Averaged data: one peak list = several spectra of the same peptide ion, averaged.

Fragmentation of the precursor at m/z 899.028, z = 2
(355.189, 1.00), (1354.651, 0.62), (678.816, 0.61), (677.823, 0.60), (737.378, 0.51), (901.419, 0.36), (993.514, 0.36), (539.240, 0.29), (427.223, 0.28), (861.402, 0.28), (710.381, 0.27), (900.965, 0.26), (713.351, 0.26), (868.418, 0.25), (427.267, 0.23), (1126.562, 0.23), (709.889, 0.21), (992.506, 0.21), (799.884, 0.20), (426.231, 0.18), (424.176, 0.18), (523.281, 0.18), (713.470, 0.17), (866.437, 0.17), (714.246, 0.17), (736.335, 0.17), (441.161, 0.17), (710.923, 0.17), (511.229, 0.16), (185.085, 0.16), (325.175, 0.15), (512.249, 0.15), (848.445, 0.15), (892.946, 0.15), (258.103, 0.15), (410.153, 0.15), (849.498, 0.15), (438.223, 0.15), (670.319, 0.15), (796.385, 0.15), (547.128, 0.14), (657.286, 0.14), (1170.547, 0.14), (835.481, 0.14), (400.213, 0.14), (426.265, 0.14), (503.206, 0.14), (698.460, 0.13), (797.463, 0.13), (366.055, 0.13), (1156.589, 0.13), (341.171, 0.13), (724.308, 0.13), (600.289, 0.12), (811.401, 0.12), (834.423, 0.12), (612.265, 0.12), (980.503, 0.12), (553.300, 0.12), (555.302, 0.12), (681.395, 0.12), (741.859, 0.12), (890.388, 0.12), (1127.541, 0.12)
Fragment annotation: 713.470 [y6], 503.206 [b5]
Matches:
1) TSAQDIINLKPLIDKK (prob. 60%)

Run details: The sample comes from Zea mays. These are CID spectra.